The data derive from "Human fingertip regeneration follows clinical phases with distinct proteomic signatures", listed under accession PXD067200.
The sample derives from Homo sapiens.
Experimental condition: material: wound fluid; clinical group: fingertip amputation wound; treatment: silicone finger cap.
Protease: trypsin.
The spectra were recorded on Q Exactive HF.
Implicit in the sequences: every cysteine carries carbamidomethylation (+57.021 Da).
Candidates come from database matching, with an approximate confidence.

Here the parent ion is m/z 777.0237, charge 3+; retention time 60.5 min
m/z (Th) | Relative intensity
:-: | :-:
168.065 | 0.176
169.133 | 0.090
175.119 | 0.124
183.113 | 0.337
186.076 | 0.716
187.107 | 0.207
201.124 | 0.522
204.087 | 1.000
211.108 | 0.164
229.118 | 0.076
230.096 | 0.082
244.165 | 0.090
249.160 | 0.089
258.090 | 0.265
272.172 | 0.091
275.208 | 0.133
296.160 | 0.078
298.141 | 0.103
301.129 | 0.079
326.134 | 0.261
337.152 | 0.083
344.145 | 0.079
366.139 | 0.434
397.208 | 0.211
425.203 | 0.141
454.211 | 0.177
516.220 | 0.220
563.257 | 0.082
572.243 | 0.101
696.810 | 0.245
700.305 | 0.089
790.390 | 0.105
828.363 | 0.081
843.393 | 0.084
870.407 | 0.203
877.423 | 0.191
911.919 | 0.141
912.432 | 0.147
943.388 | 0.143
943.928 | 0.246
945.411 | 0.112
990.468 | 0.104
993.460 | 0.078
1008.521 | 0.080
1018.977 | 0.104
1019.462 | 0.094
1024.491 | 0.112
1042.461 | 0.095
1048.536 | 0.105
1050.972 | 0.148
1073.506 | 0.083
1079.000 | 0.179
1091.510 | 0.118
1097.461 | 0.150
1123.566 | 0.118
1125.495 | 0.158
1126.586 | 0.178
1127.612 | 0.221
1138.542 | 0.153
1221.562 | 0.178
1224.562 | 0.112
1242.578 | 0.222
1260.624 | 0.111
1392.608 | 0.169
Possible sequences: {"EVDVM(ox)CTAFHDNEETFLKK": "almost certain"}
Modifications: oxidation on M5
Molecular formula: C100H153N25O35S2
Precursor error: +3.9 ppm
Explained intensity: 25%
Backbone bonds with an ion: 8 of 18
From protein: Albumin (ALB, P02768)
Species: Homo sapiens
Termini: one end was not made by the enzyme
Residues the ladder does not order: E1-V2, T7-F9, D11-L17
Assigned peaks: a2 201.12, b3-H2O 326.13, y15(2+) 943.93, y14(2+) 870.41, b2-H2O 211.11, y17(2+) 1050.97, b4-H2O 425.20, y2 275.21, y18-H2O(2+) 1091.51, y9 1123.57, y10 1260.62, y13(2+) 790.39, y17-CH4SO(2+) 1018.98, b5-H2O 572.24, y17-NH3(2+) 1042.46, b3 344.15, y16(2+) 993.46, b2 229.12